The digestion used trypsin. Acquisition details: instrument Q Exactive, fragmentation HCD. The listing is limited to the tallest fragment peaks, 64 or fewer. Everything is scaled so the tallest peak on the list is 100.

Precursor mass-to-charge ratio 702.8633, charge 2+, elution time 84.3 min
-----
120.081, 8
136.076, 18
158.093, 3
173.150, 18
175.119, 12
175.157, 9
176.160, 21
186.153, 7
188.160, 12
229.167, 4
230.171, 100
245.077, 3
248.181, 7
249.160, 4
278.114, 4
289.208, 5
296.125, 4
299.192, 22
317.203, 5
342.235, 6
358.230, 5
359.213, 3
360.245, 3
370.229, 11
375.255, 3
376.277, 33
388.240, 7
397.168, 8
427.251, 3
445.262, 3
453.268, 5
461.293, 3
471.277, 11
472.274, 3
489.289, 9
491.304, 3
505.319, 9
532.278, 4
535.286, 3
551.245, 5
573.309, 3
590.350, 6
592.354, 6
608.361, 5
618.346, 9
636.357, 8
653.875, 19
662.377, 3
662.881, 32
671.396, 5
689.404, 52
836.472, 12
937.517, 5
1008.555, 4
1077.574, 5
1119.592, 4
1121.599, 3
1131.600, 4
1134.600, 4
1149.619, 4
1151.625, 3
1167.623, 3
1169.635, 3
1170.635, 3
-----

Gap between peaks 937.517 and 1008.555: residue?
The observed gap, 71.038, agrees with the residue mass of alanine (A), 71.037.

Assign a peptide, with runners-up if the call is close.
1. [TMT6plex]-S[Phospho]ATFPSEK[TMT6plex] (99%)

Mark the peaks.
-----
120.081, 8 immonium F
136.076, 18 ?
158.093, 3 ?
173.150, 18 ?
175.119, 12 ?
175.157, 9 ?
176.160, 21 ?
186.153, 7 ?
188.160, 12 ?
229.167, 4 ?
230.171, 100 cleaved tag
245.077, 3 ?
248.181, 7 ?
249.160, 4 ?
278.114, 4 ?
289.208, 5 ?
296.125, 4 ?
299.192, 22 ?
317.203, 5 ?
342.235, 6 ?
358.230, 5 ?
359.213, 3 ?
360.245, 3 ?
370.229, 11 b2-98
375.255, 3 ?
376.277, 33 y1
388.240, 7 ?
397.168, 8 b1
427.251, 3 ?
445.262, 3 ?
453.268, 5 ?
461.293, 3 ?
471.277, 11 b3-98
472.274, 3 ?
489.289, 9 ?
491.304, 3 ?
505.319, 9 y2
532.278, 4 ?
535.286, 3 ?
551.245, 5 b3-18
573.309, 3 ?
590.350, 6 ?
592.354, 6 y3
608.361, 5 ?
618.346, 9 b4-98
636.357, 8 ?
653.875, 19 p-98^2
662.377, 3 ?
662.881, 32 ?
671.396, 5 y4-18
689.404, 52 y4
836.472, 12 y5
937.517, 5 y6
1008.555, 4 y7
1077.574, 5 ?
1119.592, 4 ?
1121.599, 3 ?
1131.600, 4 ?
1134.600, 4 ?
1149.619, 4 ?
1151.625, 3 ?
1167.623, 3 ?
1169.635, 3 ?
1170.635, 3 ?
-----

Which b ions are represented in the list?
b1.

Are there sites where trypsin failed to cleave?
It has none.

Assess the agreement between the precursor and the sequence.
The calculated value is m/z 702.8624, and the resulting error is +1.2 ppm.